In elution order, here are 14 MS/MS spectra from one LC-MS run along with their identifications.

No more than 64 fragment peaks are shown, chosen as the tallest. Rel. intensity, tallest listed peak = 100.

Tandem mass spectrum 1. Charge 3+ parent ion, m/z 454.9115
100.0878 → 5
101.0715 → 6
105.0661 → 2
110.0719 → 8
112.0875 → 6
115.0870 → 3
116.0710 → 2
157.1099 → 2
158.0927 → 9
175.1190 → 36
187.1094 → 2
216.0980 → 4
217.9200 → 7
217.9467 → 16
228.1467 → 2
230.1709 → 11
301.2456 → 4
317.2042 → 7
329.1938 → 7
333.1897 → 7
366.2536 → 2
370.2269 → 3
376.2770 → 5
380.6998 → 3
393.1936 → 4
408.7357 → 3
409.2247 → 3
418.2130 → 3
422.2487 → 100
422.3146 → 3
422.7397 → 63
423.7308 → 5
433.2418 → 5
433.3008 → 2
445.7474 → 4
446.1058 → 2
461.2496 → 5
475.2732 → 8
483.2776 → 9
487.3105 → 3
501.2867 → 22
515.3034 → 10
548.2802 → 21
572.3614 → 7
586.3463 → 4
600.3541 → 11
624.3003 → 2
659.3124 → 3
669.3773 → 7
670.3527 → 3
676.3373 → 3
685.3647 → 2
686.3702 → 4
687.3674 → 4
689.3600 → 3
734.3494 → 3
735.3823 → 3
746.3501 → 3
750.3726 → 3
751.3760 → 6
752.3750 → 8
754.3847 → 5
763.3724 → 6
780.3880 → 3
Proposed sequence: [TMT6plex]-SPSVSQSQASR
Confidence: firm
Also possible: none found
Annotation: 101.0715 (imm. Q), 112.0875 (imm. R-NH3), 157.1099 (y(1)-H2O), 158.0927 (y(1)-NH3), 175.1190 (y(1)), 230.1709 (whole tag), 317.2042 (b(1)), 333.1897 (y(3)), 461.2496 (y(4)), 483.2776 (b(3)-H2O), 501.2867 (b(3)), 548.2802 (y(5)), 572.3614 (a(4)), 600.3541 (b(4)), 659.3124 (y(6)-NH3), 669.3773 (b(5)-H2O), 676.3373 (y(6)), 746.3501 (y(7)-NH3), 763.3724 (y(7))

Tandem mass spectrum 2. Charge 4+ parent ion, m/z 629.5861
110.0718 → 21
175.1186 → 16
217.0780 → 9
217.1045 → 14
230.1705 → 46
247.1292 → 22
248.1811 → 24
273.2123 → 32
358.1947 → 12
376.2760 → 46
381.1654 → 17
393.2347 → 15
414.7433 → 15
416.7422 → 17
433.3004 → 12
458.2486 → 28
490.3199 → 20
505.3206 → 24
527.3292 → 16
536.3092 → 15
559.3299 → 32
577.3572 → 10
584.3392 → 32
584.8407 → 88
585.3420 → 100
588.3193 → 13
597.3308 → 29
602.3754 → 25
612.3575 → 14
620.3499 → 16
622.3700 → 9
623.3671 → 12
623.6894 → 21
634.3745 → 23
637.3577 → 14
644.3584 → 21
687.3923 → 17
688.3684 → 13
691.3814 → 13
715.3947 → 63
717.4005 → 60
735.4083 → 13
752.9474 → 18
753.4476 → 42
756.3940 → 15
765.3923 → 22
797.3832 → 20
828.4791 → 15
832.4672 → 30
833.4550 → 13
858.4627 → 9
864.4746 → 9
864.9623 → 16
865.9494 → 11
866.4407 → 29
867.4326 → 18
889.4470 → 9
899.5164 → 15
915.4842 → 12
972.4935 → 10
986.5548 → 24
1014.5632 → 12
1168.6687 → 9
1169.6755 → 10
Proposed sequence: [TMT6plex]-AASGGAALASPGPGSGSGTPTGSGGK[TMT6plex]
Confidence: good
Also possible: none found
Annotation: 230.1705 (whole tag), 273.2123 (a(1)), 376.2760 (y(1)), 416.7422 (y(7)^2), 433.3004 (y(2)), 490.3199 (y(3)), 577.3572 (y(4)), 634.3745 (y(5)), 644.3584 (b(6)), 715.3947 (b(7)), 756.3940 (y(16)-H2O^2), 765.3923 (y(16)^2), 828.4791 (b(8)), 832.4672 (y(7)), 899.5164 (b(9)), 986.5548 (b(10))

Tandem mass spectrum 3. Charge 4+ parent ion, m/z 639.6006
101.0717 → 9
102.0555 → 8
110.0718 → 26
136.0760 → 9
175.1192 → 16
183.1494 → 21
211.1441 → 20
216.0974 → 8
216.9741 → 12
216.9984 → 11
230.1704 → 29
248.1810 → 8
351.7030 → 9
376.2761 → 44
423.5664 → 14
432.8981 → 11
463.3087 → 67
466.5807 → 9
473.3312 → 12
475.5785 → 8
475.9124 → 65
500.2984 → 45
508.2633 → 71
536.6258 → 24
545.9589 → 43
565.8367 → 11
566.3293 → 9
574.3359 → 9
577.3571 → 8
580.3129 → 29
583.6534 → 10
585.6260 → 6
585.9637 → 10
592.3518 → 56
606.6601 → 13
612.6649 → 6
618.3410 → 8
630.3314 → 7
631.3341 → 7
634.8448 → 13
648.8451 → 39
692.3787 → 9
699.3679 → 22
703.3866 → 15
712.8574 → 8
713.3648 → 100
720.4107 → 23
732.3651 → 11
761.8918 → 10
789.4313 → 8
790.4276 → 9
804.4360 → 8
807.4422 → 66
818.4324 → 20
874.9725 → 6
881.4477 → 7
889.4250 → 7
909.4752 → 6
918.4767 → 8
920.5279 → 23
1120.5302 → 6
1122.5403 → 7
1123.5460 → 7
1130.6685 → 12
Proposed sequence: [TMT6plex]-EK[TMT6plex]APDC[Carbamidomethyl]HEPLLSQESK[TMT6plex]
Confidence: firm
Also possible: none found
Annotation: 101.0717 (imm. Q), 102.0555 (imm. E), 110.0718 (imm. H), 183.1494 (internal PL-CO), 211.1441 (internal PL), 216.0974 (internal SQ), 230.1704 (whole tag), 351.7030 (y(4)-H2O^2), 376.2761 (y(1)), 432.8981 (b(7)^3), 463.3087 (y(2)), 475.9124 (b(8)^3), 500.2984 (b(5)^2), 508.2633 (b(9)^3), 545.9589 (b(10)^3), 565.8367 (y(8)^2), 574.3359 (y(3)-H2O), 580.3129 (b(6)^2), 583.6534 (b(11)^3), 592.3518 (y(3)), 612.6649 (b(12)^3), 648.8451 (b(7)^2), 703.3866 (y(4)-NH3), 713.3648 (b(8)^2), 720.4107 (y(4)), 761.8918 (b(9)^2), 789.4313 (y(5)-H2O), 807.4422 (y(5)), 818.4324 (b(10)^2), 874.9725 (b(11)^2), 920.5279 (y(6)), 1130.6685 (y(8))

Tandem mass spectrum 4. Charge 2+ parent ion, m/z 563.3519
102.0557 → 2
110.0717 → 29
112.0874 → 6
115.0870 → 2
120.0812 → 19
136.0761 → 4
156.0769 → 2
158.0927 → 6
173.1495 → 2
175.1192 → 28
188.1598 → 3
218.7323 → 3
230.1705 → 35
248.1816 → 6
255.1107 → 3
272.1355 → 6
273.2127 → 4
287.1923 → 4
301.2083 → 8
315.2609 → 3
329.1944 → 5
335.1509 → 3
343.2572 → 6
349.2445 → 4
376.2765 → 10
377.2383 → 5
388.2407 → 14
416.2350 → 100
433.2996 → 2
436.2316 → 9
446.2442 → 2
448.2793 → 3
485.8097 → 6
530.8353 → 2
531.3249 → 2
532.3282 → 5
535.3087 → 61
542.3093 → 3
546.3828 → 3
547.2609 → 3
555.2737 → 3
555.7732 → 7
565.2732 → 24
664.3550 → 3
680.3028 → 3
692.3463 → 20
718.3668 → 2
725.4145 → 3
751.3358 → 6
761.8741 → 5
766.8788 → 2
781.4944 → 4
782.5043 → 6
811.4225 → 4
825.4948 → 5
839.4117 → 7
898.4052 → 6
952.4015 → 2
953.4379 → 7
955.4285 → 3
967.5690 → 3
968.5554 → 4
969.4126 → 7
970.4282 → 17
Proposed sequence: [TMT6plex]-APVNNLIR
Confidence: good
Also possible: none found
Annotation: 112.0874 (imm. R-NH3), 158.0927 (y(1)-NH3), 175.1192 (y(1)), 230.1705 (whole tag), 273.2127 (a(1)), 301.2083 (b(1)), 725.4145 (b(5)), 825.4948 (y(7))

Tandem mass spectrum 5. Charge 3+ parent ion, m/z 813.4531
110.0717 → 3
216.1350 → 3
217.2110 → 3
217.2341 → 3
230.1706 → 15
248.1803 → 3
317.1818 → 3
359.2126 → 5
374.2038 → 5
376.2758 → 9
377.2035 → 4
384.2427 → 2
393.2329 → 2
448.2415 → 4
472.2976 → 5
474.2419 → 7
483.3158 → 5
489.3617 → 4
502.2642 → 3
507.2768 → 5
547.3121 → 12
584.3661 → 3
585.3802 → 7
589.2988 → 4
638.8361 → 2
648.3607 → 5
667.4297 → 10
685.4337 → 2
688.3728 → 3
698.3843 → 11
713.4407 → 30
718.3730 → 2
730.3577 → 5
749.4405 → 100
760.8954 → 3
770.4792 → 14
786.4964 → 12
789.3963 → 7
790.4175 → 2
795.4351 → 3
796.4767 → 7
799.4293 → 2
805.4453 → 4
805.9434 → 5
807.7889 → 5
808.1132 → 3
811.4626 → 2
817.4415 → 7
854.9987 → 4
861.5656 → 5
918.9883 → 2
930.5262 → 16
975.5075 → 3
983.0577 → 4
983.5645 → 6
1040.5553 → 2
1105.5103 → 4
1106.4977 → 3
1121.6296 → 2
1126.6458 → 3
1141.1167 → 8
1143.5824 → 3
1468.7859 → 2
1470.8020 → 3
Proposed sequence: [TMT6plex]-EDGAGAPYDK[TMT6plex]DSTAIIK[TMT6plex]
Confidence: good
Also possible: none found
Annotation: 230.1706 (whole tag), 359.2126 (b(1)), 376.2758 (y(1)), 474.2419 (b(2)), 489.3617 (y(2)), 667.4297 (y(8)^2), 730.3577 (b(6)), 789.3963 (b(11)^2), 807.7889 (p-NH3^3), 854.9987 (y(11)^2), 861.5656 (y(6)), 975.5075 (b(15)^2), 983.0577 (y(15)^2), 983.5645 (y(15)^2 isotope), 1040.5553 (y(16)^2), 1105.5103 (b(9))

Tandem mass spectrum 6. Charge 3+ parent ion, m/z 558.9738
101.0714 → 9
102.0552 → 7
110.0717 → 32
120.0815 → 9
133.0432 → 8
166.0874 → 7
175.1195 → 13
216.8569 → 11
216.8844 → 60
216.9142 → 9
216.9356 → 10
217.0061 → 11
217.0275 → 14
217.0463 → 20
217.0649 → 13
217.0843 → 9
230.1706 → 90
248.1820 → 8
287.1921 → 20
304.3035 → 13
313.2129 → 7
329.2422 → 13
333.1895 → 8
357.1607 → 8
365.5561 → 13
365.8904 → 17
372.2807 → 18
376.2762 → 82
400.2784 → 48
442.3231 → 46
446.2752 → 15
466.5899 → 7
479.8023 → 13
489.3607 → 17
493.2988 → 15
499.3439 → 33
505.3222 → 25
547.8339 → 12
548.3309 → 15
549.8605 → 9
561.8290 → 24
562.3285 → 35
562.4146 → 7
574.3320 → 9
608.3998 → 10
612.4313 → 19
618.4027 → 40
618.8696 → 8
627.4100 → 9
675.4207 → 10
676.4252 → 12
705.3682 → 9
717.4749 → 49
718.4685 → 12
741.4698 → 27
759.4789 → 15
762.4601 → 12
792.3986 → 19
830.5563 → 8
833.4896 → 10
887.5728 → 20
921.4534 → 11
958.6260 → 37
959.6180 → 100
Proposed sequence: [TMT6plex]-VIPSQESMQLASR
Confidence: good
Also possible: none found
Annotation: 101.0714 (imm. Q), 102.0552 (imm. E), 175.1195 (y(1)), 230.1706 (whole tag), 329.2422 (b(1)), 333.1895 (y(3)), 442.3231 (b(2)), 446.2752 (y(4)), 574.3320 (y(5)), 608.3998 (b(4)-H2O), 705.3682 (y(6)), 792.3986 (y(7)), 921.4534 (y(8))

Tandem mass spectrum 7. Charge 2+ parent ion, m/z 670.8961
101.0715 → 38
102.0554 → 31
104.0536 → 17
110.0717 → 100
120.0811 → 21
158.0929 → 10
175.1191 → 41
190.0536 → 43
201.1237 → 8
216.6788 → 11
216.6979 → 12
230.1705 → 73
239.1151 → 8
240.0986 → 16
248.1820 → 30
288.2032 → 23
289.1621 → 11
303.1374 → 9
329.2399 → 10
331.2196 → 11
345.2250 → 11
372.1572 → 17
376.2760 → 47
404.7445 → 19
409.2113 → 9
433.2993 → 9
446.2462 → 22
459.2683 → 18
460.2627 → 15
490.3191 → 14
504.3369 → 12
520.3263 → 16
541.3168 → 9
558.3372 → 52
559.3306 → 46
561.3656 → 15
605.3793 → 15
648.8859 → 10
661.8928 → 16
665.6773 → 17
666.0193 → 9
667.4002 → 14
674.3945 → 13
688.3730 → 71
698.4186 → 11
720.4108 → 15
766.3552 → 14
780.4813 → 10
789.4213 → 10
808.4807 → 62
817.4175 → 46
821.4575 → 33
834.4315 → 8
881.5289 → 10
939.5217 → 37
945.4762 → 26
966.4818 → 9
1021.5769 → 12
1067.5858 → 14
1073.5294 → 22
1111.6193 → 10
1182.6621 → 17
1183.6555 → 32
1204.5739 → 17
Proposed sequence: [TMT6plex]-TETLFSGK[TMT6plex]
Confidence: good
Also possible: none found
Annotation: 102.0554 (imm. E), 120.0811 (imm. F), 230.1705 (whole tag), 331.2196 (b(1)), 376.2760 (y(1)), 433.2993 (y(2)), 460.2627 (b(2)), 520.3263 (y(3)), 661.8928 (p-H2O^2), 667.4002 (y(4)), 674.3945 (b(4)), 780.4813 (y(5)), 821.4575 (b(5)), 881.5289 (y(6))
Looks chimeric with: [TMT6plex]-SELEEQQMHLNVGLR, charge 3, m/z 671.35; its peaks: 175.1191 (y(1)), 288.2032 (y(2)), 345.2250 (y(3)), 446.2462 (b(2)), 558.3372 (y(5)), 559.3306 (b(3)), 688.3730 (b(4)), 808.4807 (y(7)), 817.4175 (b(5)), 939.5217 (y(8)), 945.4762 (b(6)), 1067.5858 (y(9)), 1073.5294 (b(7)), 1204.5739 (b(8))

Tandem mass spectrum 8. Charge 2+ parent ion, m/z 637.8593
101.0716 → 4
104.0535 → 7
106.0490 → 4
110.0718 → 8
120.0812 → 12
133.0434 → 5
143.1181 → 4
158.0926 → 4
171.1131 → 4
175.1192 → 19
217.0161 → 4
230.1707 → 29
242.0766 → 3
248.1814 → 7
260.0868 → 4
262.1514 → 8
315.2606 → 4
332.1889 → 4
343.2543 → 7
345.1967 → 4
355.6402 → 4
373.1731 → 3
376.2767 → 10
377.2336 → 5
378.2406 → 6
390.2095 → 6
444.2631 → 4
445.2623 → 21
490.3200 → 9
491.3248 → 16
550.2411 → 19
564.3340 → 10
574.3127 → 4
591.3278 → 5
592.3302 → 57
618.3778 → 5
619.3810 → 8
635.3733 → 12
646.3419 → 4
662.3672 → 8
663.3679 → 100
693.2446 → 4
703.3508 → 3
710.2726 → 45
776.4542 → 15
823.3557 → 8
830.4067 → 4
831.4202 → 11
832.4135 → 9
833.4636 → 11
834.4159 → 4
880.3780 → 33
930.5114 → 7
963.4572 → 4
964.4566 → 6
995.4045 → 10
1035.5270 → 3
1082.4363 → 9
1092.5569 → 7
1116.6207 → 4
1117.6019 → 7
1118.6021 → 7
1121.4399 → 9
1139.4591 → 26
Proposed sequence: [TMT6plex]-DVAMVAGGLGR
Confidence: good
Also possible: none found
Annotation: 104.0535 (imm. M), 158.0926 (y(1)-NH3), 175.1192 (y(1)), 230.1707 (whole tag), 345.1967 (b(1)), 444.2631 (b(2)), 646.3419 (b(4)), 930.5114 (y(10))

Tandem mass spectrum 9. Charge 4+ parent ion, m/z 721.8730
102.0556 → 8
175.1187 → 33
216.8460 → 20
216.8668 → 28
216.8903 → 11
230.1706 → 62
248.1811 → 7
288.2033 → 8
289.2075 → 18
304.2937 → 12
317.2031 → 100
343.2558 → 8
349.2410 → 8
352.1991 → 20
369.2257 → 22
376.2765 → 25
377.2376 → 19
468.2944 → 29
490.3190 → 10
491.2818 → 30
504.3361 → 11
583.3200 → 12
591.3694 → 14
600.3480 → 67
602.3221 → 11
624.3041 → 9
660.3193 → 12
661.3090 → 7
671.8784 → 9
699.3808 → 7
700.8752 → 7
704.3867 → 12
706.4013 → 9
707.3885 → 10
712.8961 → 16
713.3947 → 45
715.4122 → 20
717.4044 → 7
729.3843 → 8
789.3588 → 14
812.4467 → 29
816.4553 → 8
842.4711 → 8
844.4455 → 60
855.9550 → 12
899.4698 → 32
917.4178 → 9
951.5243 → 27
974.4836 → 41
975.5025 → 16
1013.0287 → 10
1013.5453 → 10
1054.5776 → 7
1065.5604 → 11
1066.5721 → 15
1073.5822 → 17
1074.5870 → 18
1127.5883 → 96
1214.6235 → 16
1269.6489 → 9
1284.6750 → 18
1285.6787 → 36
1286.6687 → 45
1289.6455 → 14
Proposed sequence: [TMT6plex]-GGSGGDEAGGISSPGGIASAERPSEALLR
Confidence: good
Also possible: none found
Annotation: 102.0556 (imm. E), 175.1187 (y(1)), 230.1706 (whole tag), 288.2033 (y(2)), 660.3193 (b(6)), 699.3808 (y(22)^3), 789.3588 (b(7)), 812.4467 (y(16)^2), 855.9550 (y(17)^2), 899.4698 (y(18)^2), 917.4178 (b(9)), 1013.0287 (y(21)^2)
Looks chimeric with: [TMT6plex]-FNPVTGEVPPR, charge 2, m/z 721.41; its peaks: 369.2257 (y(3)), 468.2944 (y(4)), 491.2818 (b(2)), 951.5243 (y(9)), 1073.5822 (b(8))

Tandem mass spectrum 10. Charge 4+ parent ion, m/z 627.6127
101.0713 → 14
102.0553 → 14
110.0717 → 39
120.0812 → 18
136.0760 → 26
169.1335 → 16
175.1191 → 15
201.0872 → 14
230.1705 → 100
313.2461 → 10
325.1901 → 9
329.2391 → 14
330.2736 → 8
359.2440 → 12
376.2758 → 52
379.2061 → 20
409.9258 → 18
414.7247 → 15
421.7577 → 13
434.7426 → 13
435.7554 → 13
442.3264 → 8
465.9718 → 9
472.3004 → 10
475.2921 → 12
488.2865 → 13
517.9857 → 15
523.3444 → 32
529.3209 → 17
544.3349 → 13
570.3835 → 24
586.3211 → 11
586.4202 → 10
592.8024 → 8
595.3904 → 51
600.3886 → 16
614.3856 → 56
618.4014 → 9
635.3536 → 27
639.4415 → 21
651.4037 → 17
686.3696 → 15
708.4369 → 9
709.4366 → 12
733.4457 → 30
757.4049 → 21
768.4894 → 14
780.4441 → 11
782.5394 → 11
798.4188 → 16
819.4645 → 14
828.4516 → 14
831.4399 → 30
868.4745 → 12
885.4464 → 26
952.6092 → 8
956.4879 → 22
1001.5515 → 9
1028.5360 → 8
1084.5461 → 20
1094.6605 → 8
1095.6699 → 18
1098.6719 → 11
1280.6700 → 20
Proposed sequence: [TMT6plex]-VLQYHK[TMT6plex]PVQASYFEALR
Confidence: firm
Also possible: none found
Annotation: 101.0713 (imm. Q), 102.0553 (imm. E), 110.0717 (imm. H), 120.0812 (imm. F), 136.0760 (imm. Y), 175.1191 (y(1)), 230.1705 (whole tag), 325.1901 (internal PVQ), 329.2391 (b(1)), 359.2440 (y(3)), 409.9258 (b(6)^3), 435.7554 (b(5)^2), 442.3264 (b(2)), 488.2865 (y(4)), 517.9857 (b(9)^3), 570.3835 (b(3)), 614.3856 (b(6)^2), 635.3536 (y(5)), 733.4457 (b(4)), 798.4188 (y(6)), 819.4645 (y(12)^2), 885.4464 (y(7)), 956.4879 (y(8)), 1084.5461 (y(9)), 1280.6700 (y(11))

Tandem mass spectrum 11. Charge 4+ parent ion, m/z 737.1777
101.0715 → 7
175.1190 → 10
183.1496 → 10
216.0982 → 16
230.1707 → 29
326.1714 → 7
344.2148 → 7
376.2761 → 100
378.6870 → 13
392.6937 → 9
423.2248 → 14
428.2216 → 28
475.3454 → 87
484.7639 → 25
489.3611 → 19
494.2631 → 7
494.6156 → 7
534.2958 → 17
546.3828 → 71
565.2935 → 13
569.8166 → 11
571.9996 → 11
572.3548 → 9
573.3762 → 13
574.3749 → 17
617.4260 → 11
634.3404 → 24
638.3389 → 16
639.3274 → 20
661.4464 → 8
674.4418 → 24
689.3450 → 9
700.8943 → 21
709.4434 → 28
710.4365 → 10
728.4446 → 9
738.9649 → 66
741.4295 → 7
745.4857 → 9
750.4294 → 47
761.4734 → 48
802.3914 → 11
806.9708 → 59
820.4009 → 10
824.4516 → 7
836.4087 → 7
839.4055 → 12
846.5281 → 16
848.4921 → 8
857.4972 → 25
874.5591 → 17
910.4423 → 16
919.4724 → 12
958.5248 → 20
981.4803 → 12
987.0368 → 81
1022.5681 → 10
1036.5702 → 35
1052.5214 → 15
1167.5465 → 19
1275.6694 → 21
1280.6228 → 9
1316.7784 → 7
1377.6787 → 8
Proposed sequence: [TMT6plex]-NPK[TMT6plex]PSETSTVLTSDGVLSQAVK[TMT6plex]
Confidence: firm
Also possible: none found
Annotation: 101.0715 (imm. Q), 216.0982 (internal SQ), 230.1707 (whole tag), 344.2148 (b(1)), 376.2761 (y(1)), 475.3454 (y(2)), 546.3828 (y(3)), 674.4418 (y(4)), 700.8943 (b(9)^2), 741.4295 (b(10)-H2O^2), 750.4294 (b(10)^2), 761.4734 (y(5)), 806.9708 (b(11)^2), 848.4921 (b(12)-H2O^2), 857.4972 (b(12)^2), 874.5591 (y(6)), 958.5248 (b(14)^2), 987.0368 (b(15)^2), 1036.5702 (b(16)^2)

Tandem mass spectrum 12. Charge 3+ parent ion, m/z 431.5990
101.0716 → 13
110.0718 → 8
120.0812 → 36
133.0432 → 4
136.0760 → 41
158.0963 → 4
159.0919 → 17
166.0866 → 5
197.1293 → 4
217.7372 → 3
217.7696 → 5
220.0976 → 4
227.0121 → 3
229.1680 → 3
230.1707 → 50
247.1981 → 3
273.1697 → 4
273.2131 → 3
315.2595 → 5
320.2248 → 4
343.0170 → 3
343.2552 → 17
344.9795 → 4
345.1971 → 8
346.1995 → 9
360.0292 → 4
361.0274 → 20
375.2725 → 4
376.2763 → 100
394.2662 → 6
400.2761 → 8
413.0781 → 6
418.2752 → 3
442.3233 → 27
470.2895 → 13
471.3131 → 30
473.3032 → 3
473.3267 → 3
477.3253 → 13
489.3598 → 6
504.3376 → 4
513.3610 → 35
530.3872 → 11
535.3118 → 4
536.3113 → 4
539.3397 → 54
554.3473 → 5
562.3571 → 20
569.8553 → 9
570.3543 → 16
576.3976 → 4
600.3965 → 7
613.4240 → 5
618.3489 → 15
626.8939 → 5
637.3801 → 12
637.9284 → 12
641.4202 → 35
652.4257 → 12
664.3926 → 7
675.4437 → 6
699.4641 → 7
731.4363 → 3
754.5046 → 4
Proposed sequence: [TMT6plex]-AVAM[Oxidation]LWK[TMT6plex]
Confidence: firm
Also possible: none found
Annotation: 159.0919 (imm. W), 230.1707 (whole tag), 273.1697 (y(2)-NH3^2), 273.2131 (a(1)), 376.2763 (y(1)), 400.2761 (b(2)), 471.3131 (b(3)), 554.3473 (b(4)-CH4SO), 562.3571 (y(2)), 618.3489 (b(4)), 675.4437 (y(3)), 731.4363 (b(5))

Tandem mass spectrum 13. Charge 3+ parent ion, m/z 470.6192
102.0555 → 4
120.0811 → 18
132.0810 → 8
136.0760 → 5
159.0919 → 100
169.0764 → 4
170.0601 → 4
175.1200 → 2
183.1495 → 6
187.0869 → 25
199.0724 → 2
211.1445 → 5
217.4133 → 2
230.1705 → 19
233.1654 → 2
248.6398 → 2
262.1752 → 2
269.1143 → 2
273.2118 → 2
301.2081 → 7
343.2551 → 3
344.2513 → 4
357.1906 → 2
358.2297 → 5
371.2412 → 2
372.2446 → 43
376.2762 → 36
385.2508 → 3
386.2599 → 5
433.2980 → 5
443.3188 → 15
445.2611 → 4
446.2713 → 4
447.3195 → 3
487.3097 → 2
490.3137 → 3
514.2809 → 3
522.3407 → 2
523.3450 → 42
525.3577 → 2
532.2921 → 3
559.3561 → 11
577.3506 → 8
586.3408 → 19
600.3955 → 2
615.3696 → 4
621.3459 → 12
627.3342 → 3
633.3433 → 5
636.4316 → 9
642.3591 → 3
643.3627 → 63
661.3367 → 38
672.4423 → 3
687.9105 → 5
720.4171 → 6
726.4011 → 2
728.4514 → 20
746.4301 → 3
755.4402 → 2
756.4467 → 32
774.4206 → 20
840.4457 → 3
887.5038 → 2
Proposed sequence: [TMT6plex]-NTSELLFK[TMT6plex]
Confidence: firm
Also possible: none found
Annotation: 102.0555 (imm. E), 120.0811 (imm. F), 230.1705 (whole tag), 262.1752 (y(2)^2), 376.2762 (y(1)), 445.2611 (b(2)), 514.2809 (b(3)-H2O), 523.3450 (y(2)), 532.2921 (b(3)), 633.3433 (a(4)), 636.4316 (y(3)), 661.3367 (b(4)), 746.4301 (a(5)), 774.4206 (b(5)), 887.5038 (b(6))

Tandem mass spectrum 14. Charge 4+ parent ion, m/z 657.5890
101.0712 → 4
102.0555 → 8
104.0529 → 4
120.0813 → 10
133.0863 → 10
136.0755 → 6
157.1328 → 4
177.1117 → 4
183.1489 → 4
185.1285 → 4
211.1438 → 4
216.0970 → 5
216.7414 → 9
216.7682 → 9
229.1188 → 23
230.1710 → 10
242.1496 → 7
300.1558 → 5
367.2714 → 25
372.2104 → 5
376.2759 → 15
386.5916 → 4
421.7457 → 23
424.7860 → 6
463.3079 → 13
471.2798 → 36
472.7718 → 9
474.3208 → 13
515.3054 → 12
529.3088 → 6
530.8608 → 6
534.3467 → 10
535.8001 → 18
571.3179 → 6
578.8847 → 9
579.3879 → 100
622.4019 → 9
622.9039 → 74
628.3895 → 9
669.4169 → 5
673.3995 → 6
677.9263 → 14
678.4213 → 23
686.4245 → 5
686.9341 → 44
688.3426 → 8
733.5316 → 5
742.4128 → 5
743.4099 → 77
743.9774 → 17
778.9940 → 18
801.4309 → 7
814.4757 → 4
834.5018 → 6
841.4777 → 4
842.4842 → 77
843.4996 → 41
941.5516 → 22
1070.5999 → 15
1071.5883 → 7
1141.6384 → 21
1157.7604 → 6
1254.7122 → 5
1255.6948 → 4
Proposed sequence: [TMT6plex]-NSEQIMEVGEELINDYASK[TMT6plex]
Confidence: good
Also possible: none found
Annotation: 101.0712 (imm. Q), 102.0555 (imm. E), 104.0529 (imm. M), 136.0755 (imm. Y), 230.1710 (whole tag), 376.2759 (y(1)), 463.3079 (y(2)), 534.3467 (y(3)), 688.3426 (b(4)), 801.4309 (b(5))
Looks chimeric with: [TMT6plex]-DGLLDVVEALQSPLVDK[TMT6plex]K[TMT6plex], charge 4, m/z 657.40; its peaks: 515.3054 (b(3)), 628.3895 (b(4)), 733.5316 (y(2)), 743.4099 (b(5)), 842.4842 (b(6)), 941.5516 (b(7)), 1070.5999 (b(8)), 1141.6384 (b(9)), 1157.7604 (y(6)), 1254.7122 (b(10))

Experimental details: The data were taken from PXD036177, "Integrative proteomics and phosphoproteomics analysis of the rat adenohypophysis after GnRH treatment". The sample was taken from Rattus norvegicus. Conditions of this sample: material: adenohypophysis; multiplexed conditions: negative control and GnRH (gonadorelin) treated. Proteolysis: trypsin. Instrument = Q Exactive HF; fragmentation = HCD.